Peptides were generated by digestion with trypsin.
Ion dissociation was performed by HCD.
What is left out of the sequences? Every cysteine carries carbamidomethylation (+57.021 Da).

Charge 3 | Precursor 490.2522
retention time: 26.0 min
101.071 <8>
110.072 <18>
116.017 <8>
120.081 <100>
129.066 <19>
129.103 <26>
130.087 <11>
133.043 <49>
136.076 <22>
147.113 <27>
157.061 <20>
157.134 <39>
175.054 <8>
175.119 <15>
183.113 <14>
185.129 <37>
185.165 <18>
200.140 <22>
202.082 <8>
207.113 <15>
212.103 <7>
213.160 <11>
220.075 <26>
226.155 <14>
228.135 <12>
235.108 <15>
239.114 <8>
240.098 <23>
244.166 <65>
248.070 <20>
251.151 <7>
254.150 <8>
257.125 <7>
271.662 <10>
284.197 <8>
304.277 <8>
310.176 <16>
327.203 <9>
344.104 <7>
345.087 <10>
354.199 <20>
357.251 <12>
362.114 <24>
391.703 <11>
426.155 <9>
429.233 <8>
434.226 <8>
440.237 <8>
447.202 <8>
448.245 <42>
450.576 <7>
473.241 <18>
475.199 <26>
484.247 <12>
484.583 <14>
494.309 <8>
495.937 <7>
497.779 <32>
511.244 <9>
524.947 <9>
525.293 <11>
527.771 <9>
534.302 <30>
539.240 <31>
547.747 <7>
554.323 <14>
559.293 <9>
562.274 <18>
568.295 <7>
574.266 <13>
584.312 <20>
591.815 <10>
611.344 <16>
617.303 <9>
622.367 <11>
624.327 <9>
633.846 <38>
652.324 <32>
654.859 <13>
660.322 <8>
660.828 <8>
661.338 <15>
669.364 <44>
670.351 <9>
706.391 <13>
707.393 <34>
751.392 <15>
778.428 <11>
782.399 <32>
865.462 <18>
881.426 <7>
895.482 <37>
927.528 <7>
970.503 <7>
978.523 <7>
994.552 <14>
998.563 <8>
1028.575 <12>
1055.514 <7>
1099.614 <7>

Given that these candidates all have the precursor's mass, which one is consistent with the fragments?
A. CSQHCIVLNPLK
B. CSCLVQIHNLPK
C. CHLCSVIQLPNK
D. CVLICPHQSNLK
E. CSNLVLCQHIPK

Choice E (CSNLVLCQHIPK). Matched fragment ions of the b and y series: 5 for A, 6 for B, 2 for C, 2 for D and 18 for E.

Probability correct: 99%
Annotated peaks: y1 = 147.11 | y2 = 244.17 | y3 = 357.25 | y4 = 494.31 | y5 = 622.37 | y6 = 782.40 | y6^2+ = 391.70 | y7 = 895.48 | y7^2+ = 448.25 | y8 = 994.55 | y8^2+ = 497.78 | y9^2+ = 554.32 | y10^2+ = 611.34 | y11^2+ = 654.86 | b2 = 248.07 | b3 = 362.11 | b4 = 475.20 | b5 = 574.27 | y1-18 = 129.10 | y1-17 = 130.09 | y2-18 = 226.16 | b3-18 = 344.10 | b3-17 = 345.09 | b9-18^2+ = 547.75 | a1 = 133.04 | a2 = 220.08 | a4 = 447.20 | p-18^3+ = 484.25 | internal-NLV = 327.20 | internal-CQH = 426.16 | internal-LCQH = 539.24 | immonium Q = 101.07 | immonium H = 110.07 | p-18^3+ isotope = 484.58